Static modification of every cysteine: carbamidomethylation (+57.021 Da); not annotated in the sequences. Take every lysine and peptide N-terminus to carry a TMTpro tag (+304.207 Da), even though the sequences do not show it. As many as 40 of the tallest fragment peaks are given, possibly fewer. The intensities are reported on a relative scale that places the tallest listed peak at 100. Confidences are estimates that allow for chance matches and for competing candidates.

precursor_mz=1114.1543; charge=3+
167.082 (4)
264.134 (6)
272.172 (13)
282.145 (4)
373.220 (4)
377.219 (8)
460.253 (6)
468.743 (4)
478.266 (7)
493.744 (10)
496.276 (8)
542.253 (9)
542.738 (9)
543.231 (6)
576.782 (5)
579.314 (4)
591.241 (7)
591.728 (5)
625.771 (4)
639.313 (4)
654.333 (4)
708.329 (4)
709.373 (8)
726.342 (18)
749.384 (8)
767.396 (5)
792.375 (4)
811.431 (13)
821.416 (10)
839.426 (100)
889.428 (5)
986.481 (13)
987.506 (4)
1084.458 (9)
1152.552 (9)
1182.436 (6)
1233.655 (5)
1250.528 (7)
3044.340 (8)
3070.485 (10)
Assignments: y2 at 272.172 | y3 at 373.220 | y4 at 460.253 | y6 at 654.333 | y10 at 1182.436 | y10^2 at 591.728 | b3 at 639.313 | b4 at 726.342 | b5 at 839.426 | b9 at 1233.655 | y10-H3PO4 at 1084.458 | y10-H3PO4^2 at 542.738 | b4-H2O at 708.329 | b5-H2O at 821.416 | a5 at 811.431 | int. PPS-H2O at 264.134 | int. PPS at 282.145 | int. PPSLT at 496.276
Top hit: SSCSLPPSLTTSTLASPS(+79.97)PPS(+79.97)S(+79.97)GHSTPR, 50%; or SSCSLPPSLTTSTLAS(+79.97)PSPPS(+79.97)S(+79.97)GHSTPR, 10%; or SSCSLPPSLTT(+79.97)STLASPSPPS(+79.97)S(+79.97)GHSTPR, 10%; or SSCSLPPSLT(+79.97)TSTLASPSPPS(+79.97)S(+79.97)GHSTPR, 5%
Localization is not certain.
Neutral mass: 3339.441 Da

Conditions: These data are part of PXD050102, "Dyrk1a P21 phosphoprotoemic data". Sample origin: Mus musculus. Sample details: material: whole brain; time: postnatal day 21; extract: phosphopeptide immunoaffinity enrichment. The proteins had been digested by trypsin. Mass spectrometer Orbitrap Fusion, fragmentation HCD.